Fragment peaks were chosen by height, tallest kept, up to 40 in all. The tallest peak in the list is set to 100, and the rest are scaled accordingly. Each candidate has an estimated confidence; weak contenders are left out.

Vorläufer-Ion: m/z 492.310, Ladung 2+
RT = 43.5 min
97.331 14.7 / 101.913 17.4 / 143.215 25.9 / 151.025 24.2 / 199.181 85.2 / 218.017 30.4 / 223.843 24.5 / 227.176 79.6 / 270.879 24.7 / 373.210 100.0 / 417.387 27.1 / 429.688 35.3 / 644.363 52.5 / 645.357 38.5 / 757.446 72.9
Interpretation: ILILASPEK [fairly high, 90%]
Monoisotopic mass: 982.6063 Da | Matched intensity: 60% | Protein: Glycoside hydrolase family 5 domain-containing protein (MEDL_16535, A0A8S3QZ11) | Organism: Mytilus edulis | Order not shown by the fragments: L4-S6, P7-K9
Interpreted peaks: a2 199.18, b2 227.18, y3 373.21, y6 644.36, y7 757.45

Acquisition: Biological source: Mytilus edulis. Digestion protease: trypsin. Instrument = Orbitrap Fusion.